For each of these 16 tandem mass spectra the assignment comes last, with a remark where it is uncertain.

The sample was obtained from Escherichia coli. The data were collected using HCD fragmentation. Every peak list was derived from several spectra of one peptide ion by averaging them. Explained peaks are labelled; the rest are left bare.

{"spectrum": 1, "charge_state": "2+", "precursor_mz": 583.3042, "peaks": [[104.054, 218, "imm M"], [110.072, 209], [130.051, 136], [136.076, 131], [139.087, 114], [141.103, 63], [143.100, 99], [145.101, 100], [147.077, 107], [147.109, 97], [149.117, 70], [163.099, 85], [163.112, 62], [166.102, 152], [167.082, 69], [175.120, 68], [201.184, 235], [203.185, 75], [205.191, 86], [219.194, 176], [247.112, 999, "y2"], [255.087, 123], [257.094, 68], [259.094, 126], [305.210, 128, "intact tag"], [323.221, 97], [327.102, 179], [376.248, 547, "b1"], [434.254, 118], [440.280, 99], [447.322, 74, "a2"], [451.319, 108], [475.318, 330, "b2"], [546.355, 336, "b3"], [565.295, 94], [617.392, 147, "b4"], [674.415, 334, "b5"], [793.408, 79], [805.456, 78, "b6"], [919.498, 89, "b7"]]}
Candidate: (+304.21)-AVAAGMNPM (99%)
Mods: an iTRAQ 8-plex tag on the N-terminus
Calculated mass: 1164.5938 Da
Protein's organism: Escherichia coli
Residues the ladder does not order: P8-M9

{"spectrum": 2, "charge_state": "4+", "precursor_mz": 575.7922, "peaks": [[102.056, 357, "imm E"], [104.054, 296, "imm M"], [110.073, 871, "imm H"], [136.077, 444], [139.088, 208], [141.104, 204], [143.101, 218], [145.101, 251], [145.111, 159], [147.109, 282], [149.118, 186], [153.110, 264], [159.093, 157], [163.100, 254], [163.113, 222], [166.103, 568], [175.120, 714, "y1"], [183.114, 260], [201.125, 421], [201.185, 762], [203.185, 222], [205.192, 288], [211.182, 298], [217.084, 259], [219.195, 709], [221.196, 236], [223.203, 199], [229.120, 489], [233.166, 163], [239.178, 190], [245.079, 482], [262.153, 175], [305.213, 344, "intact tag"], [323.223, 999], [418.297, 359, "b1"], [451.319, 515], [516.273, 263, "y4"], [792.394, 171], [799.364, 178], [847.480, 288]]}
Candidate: (+304.21)-IDEVFIGSC(+57.02)MTNIGHFR (60%)

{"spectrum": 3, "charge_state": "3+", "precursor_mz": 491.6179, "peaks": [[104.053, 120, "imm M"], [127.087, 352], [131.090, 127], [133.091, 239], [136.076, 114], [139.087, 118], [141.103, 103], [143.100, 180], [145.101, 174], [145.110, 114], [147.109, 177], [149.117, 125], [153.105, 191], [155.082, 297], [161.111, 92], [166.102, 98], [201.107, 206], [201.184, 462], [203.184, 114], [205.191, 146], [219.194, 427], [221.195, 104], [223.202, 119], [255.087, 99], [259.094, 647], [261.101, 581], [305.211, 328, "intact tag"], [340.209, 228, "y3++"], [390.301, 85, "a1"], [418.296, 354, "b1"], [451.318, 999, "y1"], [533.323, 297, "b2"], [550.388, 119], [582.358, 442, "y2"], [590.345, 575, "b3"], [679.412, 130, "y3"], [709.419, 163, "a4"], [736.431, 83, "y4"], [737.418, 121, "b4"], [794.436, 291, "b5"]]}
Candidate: (+304.21)-IDGFGPMK(+304.21) (99%)
Mods: an iTRAQ 8-plex tag on the N-terminus and an iTRAQ 8-plex tag on K8
Calculated mass: 1471.8318 Da
Protein's organism: Escherichia coli
Residues the ladder does not order: none

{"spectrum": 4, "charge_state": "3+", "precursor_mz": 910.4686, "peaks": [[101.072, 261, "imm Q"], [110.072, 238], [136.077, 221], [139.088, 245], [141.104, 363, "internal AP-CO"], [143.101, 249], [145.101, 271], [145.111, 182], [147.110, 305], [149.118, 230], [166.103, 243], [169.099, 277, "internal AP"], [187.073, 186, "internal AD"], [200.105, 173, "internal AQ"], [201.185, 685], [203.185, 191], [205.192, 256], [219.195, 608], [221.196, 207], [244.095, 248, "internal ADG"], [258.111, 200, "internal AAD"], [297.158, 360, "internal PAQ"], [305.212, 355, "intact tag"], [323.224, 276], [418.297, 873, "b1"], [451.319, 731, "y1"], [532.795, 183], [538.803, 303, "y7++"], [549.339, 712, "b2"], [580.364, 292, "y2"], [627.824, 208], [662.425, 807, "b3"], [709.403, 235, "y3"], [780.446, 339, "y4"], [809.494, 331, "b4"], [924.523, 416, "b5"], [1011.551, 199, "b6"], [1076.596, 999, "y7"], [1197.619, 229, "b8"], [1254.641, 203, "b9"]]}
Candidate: (+304.21)-IMIFDSADGAADAAPAQAEEK(+304.21) (99%)
Mods: an iTRAQ 8-plex tag on the N-terminus and an iTRAQ 8-plex tag on K21
Calculated mass: 2728.3839 Da
Protein's organism: Escherichia coli
Residues the ladder does not order: A7-D8, A10-A14, P15-Q17

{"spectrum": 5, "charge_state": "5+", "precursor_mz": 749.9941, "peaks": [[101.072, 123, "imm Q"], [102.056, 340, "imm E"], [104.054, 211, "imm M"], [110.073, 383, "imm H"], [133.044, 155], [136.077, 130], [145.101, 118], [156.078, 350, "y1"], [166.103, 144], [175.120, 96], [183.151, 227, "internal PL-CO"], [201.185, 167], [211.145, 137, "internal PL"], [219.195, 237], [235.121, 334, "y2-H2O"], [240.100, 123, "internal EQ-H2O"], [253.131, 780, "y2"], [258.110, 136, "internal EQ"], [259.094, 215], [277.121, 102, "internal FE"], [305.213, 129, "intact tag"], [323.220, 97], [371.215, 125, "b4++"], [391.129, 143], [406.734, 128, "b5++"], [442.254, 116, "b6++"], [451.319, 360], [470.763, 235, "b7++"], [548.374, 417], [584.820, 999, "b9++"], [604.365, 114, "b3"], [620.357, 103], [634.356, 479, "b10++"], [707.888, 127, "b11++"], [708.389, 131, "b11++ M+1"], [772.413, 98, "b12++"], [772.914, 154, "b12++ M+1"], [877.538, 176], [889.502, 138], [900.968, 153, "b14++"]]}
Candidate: (+304.21)-GEIHAAGLDVFEQEPLSVDSPLLSMANVVAVPH (90%)
Mods: an iTRAQ 8-plex tag on the N-terminus
Calculated mass: 3744.9340 Da
Protein's organism: Escherichia coli
Residues the ladder does not order: G1-I3, L8-D9, Q13-E14, P15-V31

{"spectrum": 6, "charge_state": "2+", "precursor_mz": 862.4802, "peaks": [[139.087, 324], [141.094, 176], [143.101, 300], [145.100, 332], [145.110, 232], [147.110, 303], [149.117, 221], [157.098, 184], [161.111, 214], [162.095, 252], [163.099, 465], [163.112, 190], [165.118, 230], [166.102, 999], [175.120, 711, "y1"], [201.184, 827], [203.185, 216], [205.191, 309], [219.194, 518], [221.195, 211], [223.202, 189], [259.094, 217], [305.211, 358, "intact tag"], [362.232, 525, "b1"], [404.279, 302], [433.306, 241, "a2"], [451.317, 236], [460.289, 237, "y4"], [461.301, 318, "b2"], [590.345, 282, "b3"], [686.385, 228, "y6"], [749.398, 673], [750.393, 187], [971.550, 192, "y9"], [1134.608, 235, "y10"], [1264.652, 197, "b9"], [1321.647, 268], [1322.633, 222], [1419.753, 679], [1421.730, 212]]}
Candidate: (+304.21)-GVEYAITPEIATR (99%)
Mods: an iTRAQ 8-plex tag on the N-terminus
Calculated mass: 1722.9459 Da
Protein's organism: Escherichia coli
Residues the ladder does not order: A5-T7, P8-E9, I10-T12

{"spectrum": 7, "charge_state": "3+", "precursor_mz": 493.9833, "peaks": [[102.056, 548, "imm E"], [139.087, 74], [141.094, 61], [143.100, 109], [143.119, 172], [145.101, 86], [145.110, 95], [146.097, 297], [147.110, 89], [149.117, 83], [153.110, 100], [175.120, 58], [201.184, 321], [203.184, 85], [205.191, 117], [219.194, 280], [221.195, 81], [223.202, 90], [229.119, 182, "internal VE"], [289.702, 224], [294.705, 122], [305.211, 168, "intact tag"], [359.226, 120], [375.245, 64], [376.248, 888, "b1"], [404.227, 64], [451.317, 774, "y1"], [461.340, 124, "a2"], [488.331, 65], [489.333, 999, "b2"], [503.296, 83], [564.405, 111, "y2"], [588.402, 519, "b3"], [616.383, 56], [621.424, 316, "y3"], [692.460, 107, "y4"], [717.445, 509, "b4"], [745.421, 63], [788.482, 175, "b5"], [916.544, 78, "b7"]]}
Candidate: (+304.21)-AIVEAAGLK(+304.21) (99%)
Mods: an iTRAQ 8-plex tag on the N-terminus and an iTRAQ 8-plex tag on K9
Calculated mass: 1478.9282 Da
Protein's organism: Escherichia coli
Residues the ladder does not order: none

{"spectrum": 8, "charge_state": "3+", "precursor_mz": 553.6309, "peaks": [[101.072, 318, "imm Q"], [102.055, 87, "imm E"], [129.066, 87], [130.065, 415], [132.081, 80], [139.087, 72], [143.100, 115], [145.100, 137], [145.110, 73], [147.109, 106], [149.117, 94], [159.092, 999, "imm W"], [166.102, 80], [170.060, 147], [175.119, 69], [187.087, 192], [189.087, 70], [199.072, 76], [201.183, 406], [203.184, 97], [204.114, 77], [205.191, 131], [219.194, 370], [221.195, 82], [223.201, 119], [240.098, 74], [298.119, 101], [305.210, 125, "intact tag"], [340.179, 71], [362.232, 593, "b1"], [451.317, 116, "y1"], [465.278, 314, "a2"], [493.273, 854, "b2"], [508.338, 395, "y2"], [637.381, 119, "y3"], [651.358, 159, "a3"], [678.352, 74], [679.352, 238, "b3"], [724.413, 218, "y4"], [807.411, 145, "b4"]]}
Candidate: (+304.21)-GMWQQSEGK(+304.21) (99%)
Mods: an iTRAQ 8-plex tag on the N-terminus and an iTRAQ 8-plex tag on K9
Calculated mass: 1657.8707 Da
Protein's organism: Escherichia coli
Residues the ladder does not order: none

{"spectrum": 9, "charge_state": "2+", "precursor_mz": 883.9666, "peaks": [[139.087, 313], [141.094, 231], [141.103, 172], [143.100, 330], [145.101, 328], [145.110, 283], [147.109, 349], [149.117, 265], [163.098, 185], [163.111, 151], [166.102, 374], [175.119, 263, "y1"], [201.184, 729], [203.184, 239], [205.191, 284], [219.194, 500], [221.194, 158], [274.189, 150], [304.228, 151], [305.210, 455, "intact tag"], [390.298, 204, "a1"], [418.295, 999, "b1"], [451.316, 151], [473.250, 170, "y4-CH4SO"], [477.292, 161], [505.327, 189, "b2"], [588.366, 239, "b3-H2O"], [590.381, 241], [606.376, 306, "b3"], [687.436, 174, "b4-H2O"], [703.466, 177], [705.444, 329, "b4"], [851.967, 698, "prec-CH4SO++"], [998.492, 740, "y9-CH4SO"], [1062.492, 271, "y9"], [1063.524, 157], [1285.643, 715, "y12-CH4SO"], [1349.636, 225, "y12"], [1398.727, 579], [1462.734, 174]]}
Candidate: (+304.21)-ISTVPEAVEM(+15.99)QSR (90%)
Mods: an iTRAQ 8-plex tag on the N-terminus and oxidation on M10
Calculated mass: 1765.9187 Da
Protein's organism: Escherichia coli
Residues the ladder does not order: P5-S12

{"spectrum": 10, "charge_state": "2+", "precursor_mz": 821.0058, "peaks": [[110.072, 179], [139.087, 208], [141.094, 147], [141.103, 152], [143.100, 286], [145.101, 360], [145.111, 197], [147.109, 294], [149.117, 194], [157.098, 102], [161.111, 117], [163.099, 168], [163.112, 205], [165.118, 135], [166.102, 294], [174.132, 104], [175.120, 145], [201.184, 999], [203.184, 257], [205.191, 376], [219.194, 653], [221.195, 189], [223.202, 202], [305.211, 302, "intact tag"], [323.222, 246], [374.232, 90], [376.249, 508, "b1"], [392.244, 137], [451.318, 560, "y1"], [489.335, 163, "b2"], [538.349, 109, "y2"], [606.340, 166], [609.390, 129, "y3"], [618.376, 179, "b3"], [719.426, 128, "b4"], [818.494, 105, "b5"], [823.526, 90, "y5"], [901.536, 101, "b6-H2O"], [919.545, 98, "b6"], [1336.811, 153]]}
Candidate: (+304.21)-ALETVTIASK(+304.21) (99%)
Mods: an iTRAQ 8-plex tag on the N-terminus and an iTRAQ 8-plex tag on K10
Calculated mass: 1639.9970 Da
Protein's organism: Escherichia coli
Residues the ladder does not order: none

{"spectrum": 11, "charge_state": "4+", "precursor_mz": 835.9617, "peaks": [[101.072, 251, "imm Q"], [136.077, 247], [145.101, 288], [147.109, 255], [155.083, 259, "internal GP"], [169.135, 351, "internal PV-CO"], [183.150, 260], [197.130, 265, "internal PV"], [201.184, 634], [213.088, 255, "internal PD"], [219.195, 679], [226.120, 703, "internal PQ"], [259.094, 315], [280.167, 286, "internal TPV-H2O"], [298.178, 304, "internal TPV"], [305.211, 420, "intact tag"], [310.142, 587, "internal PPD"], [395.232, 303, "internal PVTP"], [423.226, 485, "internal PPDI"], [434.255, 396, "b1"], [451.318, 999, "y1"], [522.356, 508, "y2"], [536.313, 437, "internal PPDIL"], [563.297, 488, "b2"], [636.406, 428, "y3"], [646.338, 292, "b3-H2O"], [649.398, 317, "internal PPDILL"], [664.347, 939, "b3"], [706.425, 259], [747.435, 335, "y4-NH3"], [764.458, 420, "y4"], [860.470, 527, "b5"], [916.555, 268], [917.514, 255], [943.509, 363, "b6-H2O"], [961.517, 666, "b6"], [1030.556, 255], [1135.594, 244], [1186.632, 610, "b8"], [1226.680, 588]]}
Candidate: (+304.21)-EETPVTPQPPDILLGPLFNDVQNAK(+304.21) (90%)
Mods: an iTRAQ 8-plex tag on the N-terminus and an iTRAQ 8-plex tag on K25
Calculated mass: 3339.8176 Da
Protein's organism: Escherichia coli
Residues the ladder does not order: P4-V5, P7-Q8, P9-V21

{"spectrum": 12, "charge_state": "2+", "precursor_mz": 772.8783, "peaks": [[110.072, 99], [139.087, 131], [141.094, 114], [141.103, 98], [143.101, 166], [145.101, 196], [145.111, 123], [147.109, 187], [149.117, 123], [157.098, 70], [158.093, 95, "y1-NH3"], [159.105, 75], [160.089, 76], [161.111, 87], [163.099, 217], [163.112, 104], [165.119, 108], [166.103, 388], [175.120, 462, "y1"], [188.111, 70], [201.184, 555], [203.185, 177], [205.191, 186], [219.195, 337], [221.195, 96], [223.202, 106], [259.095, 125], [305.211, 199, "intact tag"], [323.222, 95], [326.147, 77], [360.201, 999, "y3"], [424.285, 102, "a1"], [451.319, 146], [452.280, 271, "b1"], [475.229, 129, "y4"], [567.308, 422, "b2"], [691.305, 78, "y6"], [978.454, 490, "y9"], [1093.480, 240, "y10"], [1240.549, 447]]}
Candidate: (+304.21)-FN(+0.98)SSLSEDGQR (99%)
Mods: an iTRAQ 8-plex tag on the N-terminus and deamidation on N2
Calculated mass: 1543.7421 Da
Protein's organism: Escherichia coli
Residues the ladder does not order: S3-L5, S6-E7, G9-Q10

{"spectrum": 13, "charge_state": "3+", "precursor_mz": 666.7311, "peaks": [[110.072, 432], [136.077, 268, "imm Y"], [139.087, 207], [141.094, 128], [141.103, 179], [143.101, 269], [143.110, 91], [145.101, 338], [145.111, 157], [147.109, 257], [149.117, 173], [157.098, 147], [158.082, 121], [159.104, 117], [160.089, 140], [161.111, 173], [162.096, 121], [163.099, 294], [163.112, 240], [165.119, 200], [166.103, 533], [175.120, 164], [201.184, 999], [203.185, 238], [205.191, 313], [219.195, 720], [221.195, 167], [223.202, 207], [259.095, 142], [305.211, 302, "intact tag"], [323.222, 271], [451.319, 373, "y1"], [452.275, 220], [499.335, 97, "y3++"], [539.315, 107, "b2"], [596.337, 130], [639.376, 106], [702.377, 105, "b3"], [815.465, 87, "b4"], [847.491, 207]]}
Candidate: (+304.21)-FSYLADNK(+304.21)K(+304.21) (90%)
Mods: an iTRAQ 8-plex tag on the N-terminus, an iTRAQ 8-plex tag on K8 and an iTRAQ 8-plex tag on K9
Calculated mass: 1997.1714 Da
Residues the ladder does not order: F1-S2, A5-D6, N7-K8

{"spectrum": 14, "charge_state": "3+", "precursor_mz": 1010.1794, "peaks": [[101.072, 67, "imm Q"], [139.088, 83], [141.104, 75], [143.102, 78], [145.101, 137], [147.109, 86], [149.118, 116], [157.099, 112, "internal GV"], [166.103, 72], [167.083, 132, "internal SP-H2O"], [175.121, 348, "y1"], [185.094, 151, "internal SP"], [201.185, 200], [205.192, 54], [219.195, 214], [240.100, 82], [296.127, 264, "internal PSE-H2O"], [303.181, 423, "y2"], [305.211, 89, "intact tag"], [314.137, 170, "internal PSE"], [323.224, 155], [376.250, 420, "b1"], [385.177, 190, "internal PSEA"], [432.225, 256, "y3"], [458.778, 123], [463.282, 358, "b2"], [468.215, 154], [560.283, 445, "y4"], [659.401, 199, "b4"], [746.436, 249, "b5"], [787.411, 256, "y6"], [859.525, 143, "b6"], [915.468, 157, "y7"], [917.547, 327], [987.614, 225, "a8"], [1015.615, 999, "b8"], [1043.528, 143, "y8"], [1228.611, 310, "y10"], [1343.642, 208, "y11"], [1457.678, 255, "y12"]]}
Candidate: (+304.21)-ASPVSLGVPSEATANN(+0.98)GQQQQVQEQR (98%)
Mods: an iTRAQ 8-plex tag on the N-terminus and deamidation on N16
Calculated mass: 3027.5164 Da
Protein's organism: Escherichia coli
Residues the ladder does not order: P3-V4, G7-V8, P9-A14, G17-Q18, Q21-V22

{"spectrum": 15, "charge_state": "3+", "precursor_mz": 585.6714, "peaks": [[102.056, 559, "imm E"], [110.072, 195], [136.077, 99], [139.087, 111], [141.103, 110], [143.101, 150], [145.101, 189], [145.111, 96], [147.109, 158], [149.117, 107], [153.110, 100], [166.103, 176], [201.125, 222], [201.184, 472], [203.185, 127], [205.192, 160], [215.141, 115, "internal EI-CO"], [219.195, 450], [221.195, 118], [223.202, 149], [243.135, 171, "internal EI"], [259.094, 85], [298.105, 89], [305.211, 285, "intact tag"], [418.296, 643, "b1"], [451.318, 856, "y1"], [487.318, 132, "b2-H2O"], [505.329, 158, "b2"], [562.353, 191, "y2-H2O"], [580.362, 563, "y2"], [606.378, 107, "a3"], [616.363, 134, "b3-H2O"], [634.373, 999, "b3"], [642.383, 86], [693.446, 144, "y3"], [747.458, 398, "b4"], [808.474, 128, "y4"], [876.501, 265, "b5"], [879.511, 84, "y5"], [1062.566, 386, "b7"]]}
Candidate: (+304.21)-ISEIEADLEK(+304.21) (99%)
Mods: an iTRAQ 8-plex tag on the N-terminus and an iTRAQ 8-plex tag on K10
Calculated mass: 1753.9923 Da
Protein's organism: Escherichia coli
Residues the ladder does not order: none

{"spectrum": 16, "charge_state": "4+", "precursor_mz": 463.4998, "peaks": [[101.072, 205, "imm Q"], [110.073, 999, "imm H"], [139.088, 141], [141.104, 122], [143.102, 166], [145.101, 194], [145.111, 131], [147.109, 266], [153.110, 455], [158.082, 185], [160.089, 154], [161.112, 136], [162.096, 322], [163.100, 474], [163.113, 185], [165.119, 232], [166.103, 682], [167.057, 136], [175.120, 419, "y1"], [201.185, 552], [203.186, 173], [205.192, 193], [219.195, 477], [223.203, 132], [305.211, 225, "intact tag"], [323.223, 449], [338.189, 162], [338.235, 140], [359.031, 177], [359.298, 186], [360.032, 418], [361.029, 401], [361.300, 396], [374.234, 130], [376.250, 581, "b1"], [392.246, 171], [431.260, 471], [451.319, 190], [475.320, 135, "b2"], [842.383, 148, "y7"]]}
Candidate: (+304.21)-AVQAVVHHNETADR (90%)
Mods: an iTRAQ 8-plex tag on the N-terminus
Calculated mass: 1849.9702 Da
Protein's organism: Escherichia coli
Residues the ladder does not order: Q3-H7, H8-D13